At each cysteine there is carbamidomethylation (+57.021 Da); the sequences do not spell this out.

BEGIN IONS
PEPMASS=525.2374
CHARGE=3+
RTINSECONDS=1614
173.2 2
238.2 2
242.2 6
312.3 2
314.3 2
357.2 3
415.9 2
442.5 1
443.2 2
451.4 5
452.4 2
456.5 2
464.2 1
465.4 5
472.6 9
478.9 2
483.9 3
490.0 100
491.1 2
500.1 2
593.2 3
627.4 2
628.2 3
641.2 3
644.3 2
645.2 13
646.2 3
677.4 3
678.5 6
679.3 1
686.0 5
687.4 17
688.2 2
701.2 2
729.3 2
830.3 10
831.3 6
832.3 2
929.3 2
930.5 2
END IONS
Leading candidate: TVYHAEEVQCDGR(+10)
Estimated confidence: very high, 99%
Mods: a heavy SILAC label on R13 | Elemental formula: C58[13C]6H98N16[15N]4O24S | Calculated monoisotopic mass: 1572.6866 Da | Precursor mass error: +2.4 ppm | Bonds covered: 5 of 12 | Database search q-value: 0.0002 | Protein match: Cysteine and glycine-rich protein 2 (CSRP2, Q16527) | Residues: 16-28 | Organism: Homo sapiens | Precursor neutral mass: 1572.690 Da | Order not shown by the fragments: T1-V2, Y3-E7, Q9-C10, G12-R13
Peak identities: y2 242.2, y3 357.2, y5 645.2, y11(2+) 687.4, b7 830.3, b7(2+) 415.9, b8 929.3, b8(2+) 465.4, y5-NH3 628.2, y5 iso1 646.2, b7 iso1 831.3

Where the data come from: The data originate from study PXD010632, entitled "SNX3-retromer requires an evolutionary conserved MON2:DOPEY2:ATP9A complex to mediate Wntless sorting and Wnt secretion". The sample derives from Homo sapiens. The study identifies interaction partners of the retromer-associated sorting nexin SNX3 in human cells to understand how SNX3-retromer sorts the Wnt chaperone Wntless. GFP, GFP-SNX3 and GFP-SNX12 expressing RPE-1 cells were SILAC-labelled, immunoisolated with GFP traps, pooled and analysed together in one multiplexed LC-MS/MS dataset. Conditions of this sample: strain: RPE-1; material: cell lysate; extract: GFP nanotrap immunoprecipitation; silac channels: GFP (light), GFP-SNX3 (medium), GFP-SNX12 (heavy). Digested with trypsin. Note that the data were acquired on LTQ Orbitrap Velos with CID fragmentation. Fragment masses are of low resolution, good to about 0.5 m/z.